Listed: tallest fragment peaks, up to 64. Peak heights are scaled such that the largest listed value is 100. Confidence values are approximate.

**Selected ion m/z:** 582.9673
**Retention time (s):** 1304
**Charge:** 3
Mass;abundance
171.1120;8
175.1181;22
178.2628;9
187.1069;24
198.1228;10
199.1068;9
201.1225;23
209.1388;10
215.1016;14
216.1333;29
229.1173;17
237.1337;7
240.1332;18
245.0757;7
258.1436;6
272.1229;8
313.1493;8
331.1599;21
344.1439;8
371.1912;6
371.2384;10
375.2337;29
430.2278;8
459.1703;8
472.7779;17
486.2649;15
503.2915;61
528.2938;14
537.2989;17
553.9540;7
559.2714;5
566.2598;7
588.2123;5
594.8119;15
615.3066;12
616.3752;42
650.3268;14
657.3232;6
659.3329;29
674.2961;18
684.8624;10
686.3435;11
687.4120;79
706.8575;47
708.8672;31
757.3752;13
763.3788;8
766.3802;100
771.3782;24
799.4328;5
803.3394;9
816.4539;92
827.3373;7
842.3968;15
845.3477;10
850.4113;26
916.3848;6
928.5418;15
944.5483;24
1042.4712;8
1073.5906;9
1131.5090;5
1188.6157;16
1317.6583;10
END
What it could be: {"SKDVEDEKEAIQSLR": "secure"}
Formula: C72H123N21O29
Theoretical neutral mass: 1745.8796 Da
Explained intensity: 78%
Bonds covered: 13 of 14
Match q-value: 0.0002
Observed mass: 1745.880 Da
Stretches of unproven order: S13-L14
Labelled peaks: 175.1181 y1+; 187.1069 int(DV-CO); 198.1228 b2-H2O+; 199.1068 b2-NH3+; 201.1225 int(SL); 215.1016 int(DV); 216.1333 b2+; 229.1173 int(VE); 240.1332 int(EK-H2O); 245.0757 int(ED); 258.1436 int(EK); 313.1493 b3-H2O+; 331.1599 b3+; 344.1439 int(DVE); 375.2337 y3+; 430.2278 b4+; 459.1703 int(DVED); 472.7779 y8++; 486.2649 y4-NH3+; 503.2915 y4+; 528.2938 y9-H2O++; 537.2989 y9++; 553.9540 y14+++; 559.2714 b5+; 566.2598 b10++; 594.8119 y10++; 616.3752 y5+; 650.3268 y11-H2O++; 659.3329 y11++; 674.2961 b6+; 687.4120 y6+; 708.8672 y12++; 757.3752 y13-H2O++; 766.3802 y13++; 799.4328 y7-NH3+; 803.3394 b7+; 816.4539 y7+; 944.5483 y8+; 1042.4712 b9-H2O+; 1073.5906 y9+; 1131.5090 b10+; 1188.6157 y10+; 1317.6583 y11+

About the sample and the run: Enzymatic digestion was performed using trypsin. MS/MS on Orbitrap Fusion Lumos, fragmentation by HCD.